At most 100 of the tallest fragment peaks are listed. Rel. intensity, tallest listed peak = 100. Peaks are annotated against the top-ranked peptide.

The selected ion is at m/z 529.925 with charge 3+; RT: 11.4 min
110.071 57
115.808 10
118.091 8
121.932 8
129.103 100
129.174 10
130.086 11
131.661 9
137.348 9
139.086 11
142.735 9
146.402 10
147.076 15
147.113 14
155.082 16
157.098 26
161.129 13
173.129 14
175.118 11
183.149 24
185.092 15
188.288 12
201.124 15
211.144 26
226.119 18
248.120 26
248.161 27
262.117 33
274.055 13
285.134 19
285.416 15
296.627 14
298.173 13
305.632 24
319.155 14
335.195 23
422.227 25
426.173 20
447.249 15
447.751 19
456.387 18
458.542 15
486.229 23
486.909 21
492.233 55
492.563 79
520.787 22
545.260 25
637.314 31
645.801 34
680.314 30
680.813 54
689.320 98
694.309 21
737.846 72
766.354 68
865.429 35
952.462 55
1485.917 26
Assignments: none made
Best hit: no reliable match

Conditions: The material is from Diaphorina citri. Whole psyllids cryoground, TCA/acetone precipitation, urea/TEAB resuspension, DTT reduction, MMTS alkylation, trypsin digestion, MCX SPE cleanup; LC-MS/MS on a Q Exactive. Protease for the digest: trypsin. Mass spectrometer used: Q Exactive.